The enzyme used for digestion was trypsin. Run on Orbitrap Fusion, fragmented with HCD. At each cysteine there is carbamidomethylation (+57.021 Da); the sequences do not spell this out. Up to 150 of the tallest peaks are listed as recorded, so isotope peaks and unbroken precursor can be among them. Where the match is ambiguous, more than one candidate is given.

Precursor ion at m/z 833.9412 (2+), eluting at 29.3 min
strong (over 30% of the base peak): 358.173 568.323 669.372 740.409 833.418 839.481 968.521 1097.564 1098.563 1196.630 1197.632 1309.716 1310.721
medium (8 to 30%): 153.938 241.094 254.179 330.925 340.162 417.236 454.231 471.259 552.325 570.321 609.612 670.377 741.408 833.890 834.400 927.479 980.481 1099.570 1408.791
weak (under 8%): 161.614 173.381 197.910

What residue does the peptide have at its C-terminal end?
R, arginine.

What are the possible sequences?
NGSVIVEEVATPQPAR, probability 99%

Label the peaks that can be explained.
y5 568.323, y6 +T 669.372, y7 +A 740.409, y8 +V 839.481, y9 +E 968.521, y10 +E 1097.564, y12 +IV 1309.716, y13 +V 1408.791, b4 358.173, b5 +I 471.259, b6 +V 570.321, b9 +EEV 927.479, b12 +ATP 1196.630, b3-H2O 241.094, b4-H2O 340.162, b5-NH3 454.231, y6 13C 670.377, y7 13C 741.408, y10 13C 1098.563, y10 13C2 1099.570, b12 13C 1197.632, y12 13C 1310.721

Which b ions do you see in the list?
b4, b5, b6, b9 and b12.